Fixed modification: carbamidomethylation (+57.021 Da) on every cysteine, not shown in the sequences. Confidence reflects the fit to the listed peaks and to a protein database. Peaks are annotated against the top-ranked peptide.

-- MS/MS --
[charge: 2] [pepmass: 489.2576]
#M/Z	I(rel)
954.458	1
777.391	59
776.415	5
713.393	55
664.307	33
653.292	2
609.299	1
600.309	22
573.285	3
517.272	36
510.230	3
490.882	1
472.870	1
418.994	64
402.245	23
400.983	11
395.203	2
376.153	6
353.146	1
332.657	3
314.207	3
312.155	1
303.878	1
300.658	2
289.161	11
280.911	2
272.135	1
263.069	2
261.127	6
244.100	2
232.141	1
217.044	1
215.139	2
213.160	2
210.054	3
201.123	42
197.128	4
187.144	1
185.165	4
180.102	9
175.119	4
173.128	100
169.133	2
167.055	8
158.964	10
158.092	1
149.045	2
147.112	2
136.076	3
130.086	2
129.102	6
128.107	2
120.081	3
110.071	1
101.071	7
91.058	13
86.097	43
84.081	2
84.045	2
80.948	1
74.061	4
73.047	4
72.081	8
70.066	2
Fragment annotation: y1 175.119, y2 232.141, y3 289.161, y4 402.245, y5 517.272, y6 664.307, y6++ 332.657, y7 777.391, b2 201.123, b3 314.207, y1-NH3 158.092, y3-NH3 272.135, y6-CH4SO 600.309, y6-CH4SO++ 300.658, y7-CH4SO 713.393, a1 74.061, a2 173.128, int. VI-CO 185.165, int. VI 213.160, int. IM(ox) 261.127, int. M(ox)D 263.069, int. IM(ox)D 376.153, imm V 72.081, imm L/I 86.097
Candidate sequences:
* TVIM(ox)DIGGR | very strong
Precursor mass error: -0.5 ppm
Observed mass: 976.501 Da
Residues whose order the peaks leave open: T1-V2

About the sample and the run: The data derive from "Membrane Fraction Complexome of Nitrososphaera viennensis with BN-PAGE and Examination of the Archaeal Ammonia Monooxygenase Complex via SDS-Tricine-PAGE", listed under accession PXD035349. Taxon: Nitrososphaera viennensis EN76. Sample conditions: strain: EN76; material: membrane fraction; medium: freshwater medium with ammonium chloride and pyruvate; setting: continuous bioreactor culture; extract: n-dodecyl-beta-D-maltoside solubilised membrane proteins, gel bands. Peptides were generated by digestion with trypsin. Data acquired on Q Exactive HF. Processing: isotope clusters collapsed and converted to charge 1; other peaks left as measured.